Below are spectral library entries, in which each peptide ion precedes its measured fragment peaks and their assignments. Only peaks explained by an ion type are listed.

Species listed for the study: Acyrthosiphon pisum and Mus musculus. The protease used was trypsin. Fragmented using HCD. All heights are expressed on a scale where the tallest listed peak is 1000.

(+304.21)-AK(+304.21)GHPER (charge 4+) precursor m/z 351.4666
110.071 : 1000 "immonium H"
158.092 : 32 "y1-NH3"
167.093 : 71 "int(GH-CO)"
175.119 : 382 "y1"
195.088 : 26 "int(GH)"
199.108 : 36 "int(PE-CO)"
201.111 : 263 "y3++"
227.103 : 50 "int(PE)"
269.640 : 27 "y4++"
287.135 : 30 "y2-NH3"
304.162 : 172 "y2"
305.215 : 171 "cleaved tag"
348.257 : 26 "a1"
376.252 : 75 "b1"
383.204 : 36 "y3-H2O"
384.188 : 94 "y3-NH3"
401.215 : 755 "y3"
404.781 : 153 "b2++"
433.291 : 490 "b3++"
501.821 : 37 "b4++"
514.302 : 48 "y6++"
538.272 : 45 "y4"
595.295 : 118 "y5"
Confidence in the match: very high, 99%